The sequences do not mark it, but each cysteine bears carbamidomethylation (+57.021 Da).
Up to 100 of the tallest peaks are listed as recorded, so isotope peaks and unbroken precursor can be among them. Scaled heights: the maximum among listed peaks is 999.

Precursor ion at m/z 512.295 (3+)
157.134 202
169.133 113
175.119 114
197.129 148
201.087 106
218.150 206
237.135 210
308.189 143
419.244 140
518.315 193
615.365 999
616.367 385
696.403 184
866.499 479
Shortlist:
1. VHLTLDQLPVLMR [90%]
Modified residues: none
Monoisotopic mass: 1533.8701 Da
Explained intensity: 68%
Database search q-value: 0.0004
Residues whose order the peaks leave open: V1-H2, L3-L8, L11-M12
What each peak is: 169.13 [internal PV-CO] | 175.12 [y_1] | 197.13 [internal PV] | 237.14 [b_2] | 308.19 [y_5++] | 419.24 [y_3] | 518.32 [y_4] | 615.37 [y_5] | 616.37 [y_5 M+1]

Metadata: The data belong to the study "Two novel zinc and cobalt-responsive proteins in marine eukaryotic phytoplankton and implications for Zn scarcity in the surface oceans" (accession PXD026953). Experimental condition: organism: Thalassiosira pseudonana; strain: CCMP1335; material: whole cells; treatment: cobalt added (no zinc); time: log phase; medium: EDTA-buffered trace metal seawater medium. Proteins were subjected to digestion with trypsin. Instrument: Q Exactive.